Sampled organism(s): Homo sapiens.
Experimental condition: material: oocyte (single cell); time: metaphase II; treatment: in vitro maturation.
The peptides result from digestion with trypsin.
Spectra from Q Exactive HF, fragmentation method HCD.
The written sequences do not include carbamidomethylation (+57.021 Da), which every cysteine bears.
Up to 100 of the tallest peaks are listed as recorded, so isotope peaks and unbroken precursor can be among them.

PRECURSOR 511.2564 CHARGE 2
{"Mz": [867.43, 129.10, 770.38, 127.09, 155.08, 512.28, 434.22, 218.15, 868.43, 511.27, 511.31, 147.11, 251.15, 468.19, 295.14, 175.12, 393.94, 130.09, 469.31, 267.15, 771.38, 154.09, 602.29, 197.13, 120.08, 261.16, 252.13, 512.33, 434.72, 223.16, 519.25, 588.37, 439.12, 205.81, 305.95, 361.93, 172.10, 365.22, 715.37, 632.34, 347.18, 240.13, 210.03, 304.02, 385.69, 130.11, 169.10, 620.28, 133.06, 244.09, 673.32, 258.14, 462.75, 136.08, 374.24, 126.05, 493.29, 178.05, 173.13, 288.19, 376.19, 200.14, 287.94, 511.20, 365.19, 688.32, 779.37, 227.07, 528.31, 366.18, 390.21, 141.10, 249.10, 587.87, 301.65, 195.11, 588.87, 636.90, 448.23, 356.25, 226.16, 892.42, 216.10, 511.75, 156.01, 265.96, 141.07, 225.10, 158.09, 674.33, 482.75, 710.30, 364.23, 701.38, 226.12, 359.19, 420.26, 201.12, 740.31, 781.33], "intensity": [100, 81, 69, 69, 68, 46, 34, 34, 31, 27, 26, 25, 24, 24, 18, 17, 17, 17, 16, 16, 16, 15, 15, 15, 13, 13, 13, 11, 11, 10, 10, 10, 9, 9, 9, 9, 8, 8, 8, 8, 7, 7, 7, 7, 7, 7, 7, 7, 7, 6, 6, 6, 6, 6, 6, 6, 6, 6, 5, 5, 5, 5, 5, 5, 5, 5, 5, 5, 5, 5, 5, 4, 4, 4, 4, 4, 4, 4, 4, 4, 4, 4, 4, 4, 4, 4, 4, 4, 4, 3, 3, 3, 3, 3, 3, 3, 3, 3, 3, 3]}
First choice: GPPPAPEGGSR (0.99)
Calculated monoisotopic mass: 1020.4989 Da; Precursor mass error: -0.6 ppm; Backbone bonds with an ion: 7 of 10; Protein match: Large proline-rich protein BAG6 (BAG6, P46379); Observed mass: 1020.498 Da; Stretches of unproven order: P6-E7, G8-S10
Annotated peaks: 867.43 y9+ | 770.38 y8+ | 127.09 a2+ | 155.08 b2+ | 434.22 y9++ | 868.43 y9+ isotope | 175.12 y1+ | 771.38 y8+ isotope | 602.29 y6+ | 252.13 b3+ | 434.72 y9++ isotope | 385.69 y8++ | 244.09 int(EGG) | 673.32 y7+ | 376.19 y4+ | 301.65 y6++ | 158.09 y1-NH3+ | 674.33 y7+ isotope | 482.75 y10++